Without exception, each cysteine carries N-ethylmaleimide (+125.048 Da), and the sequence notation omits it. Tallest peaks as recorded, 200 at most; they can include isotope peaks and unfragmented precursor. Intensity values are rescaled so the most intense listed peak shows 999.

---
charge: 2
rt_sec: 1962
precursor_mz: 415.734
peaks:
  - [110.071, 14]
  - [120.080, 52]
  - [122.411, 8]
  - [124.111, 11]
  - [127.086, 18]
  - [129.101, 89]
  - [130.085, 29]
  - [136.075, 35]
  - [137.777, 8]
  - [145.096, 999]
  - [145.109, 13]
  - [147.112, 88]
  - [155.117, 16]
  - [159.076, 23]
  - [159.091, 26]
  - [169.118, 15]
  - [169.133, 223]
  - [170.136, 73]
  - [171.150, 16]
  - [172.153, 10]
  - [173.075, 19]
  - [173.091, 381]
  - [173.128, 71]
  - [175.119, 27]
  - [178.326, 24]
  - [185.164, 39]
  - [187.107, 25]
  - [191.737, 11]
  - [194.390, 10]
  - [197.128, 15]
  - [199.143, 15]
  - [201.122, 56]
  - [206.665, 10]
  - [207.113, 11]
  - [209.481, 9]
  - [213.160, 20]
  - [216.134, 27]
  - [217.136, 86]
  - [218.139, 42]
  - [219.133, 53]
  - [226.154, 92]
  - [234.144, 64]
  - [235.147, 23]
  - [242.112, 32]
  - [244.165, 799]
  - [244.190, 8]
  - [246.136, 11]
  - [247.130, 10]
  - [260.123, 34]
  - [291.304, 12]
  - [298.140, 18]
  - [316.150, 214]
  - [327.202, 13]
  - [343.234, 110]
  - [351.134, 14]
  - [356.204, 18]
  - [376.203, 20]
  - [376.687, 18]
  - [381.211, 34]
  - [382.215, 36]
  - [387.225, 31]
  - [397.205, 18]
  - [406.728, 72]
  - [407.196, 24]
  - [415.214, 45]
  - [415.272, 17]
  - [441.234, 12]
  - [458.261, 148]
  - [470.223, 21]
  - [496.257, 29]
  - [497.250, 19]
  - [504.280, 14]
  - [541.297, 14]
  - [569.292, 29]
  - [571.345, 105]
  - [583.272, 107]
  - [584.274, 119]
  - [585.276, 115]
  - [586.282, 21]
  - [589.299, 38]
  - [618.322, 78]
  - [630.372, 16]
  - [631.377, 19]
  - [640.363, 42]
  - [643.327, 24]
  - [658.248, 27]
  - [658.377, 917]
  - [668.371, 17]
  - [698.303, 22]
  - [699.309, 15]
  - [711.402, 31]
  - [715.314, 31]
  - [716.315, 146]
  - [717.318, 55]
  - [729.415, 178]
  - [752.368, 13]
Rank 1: TASLDVPK (99%)
Modified residues: none | Calculated monoisotopic mass: 829.4545 Da | Explained intensity: 71% | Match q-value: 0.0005 | Protein match: BY PROTMAP: gi|472587304|gb|EMS24803.1| G-patch and DUF1604 domain containing protein [Rhodosporidium toruloides NP11] gi|647401231|emb|CDR47326.1| RHTO0S14e02190g1_1 [Rhodosporidium toruloides] (FGENESH: predicted gene_2.591, A0A0K3CED7) | Residues whose order the peaks leave open: none
Peak labels: 145.096 [a2] | 658.377 [y6] | 244.165 [y2] | 173.091 [b2] | 169.133 [VP-28 internal] | 316.150 [SLD internal] | 729.415 [y7] | 458.261 [y4] | 343.234 [y3] | 571.345 [y5] | 226.154 [y2-18] | 129.101 [y1-18] | 147.112 [y1] | 170.136 [VP-28 internal isotope] | 406.728 [parent-18^2] | 173.128 [SL-28 internal] | 201.122 [SL internal] | 640.363 [y6-18] | 260.123 [b3] | 242.112 [b3-18] | 711.402 [y7-18] | 130.085 [y1-17] | 569.292 [b6-18] | 159.076 [AS internal] | 470.223 [b5-18] | 356.204 [y7-18^2] | 298.140 [SLD-18 internal] | 197.128 [VP internal] | 441.234 [y4-17]

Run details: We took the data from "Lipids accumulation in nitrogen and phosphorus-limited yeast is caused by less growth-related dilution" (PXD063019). Species listed for the study: Yarrowia lipolytica and Rhodotorula toruloides. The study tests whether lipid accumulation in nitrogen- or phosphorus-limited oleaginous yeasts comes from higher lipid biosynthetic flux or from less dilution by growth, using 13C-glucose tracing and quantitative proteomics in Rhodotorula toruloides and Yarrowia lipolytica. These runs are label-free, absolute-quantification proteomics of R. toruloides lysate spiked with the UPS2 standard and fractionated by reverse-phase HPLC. Sample details: strain: IFO0880; material: cells; method: label-free data-dependent acquisition, Orbitrap Fusion Lumos. Proteolytic enzyme: trypsin. Fragmentation = HCD.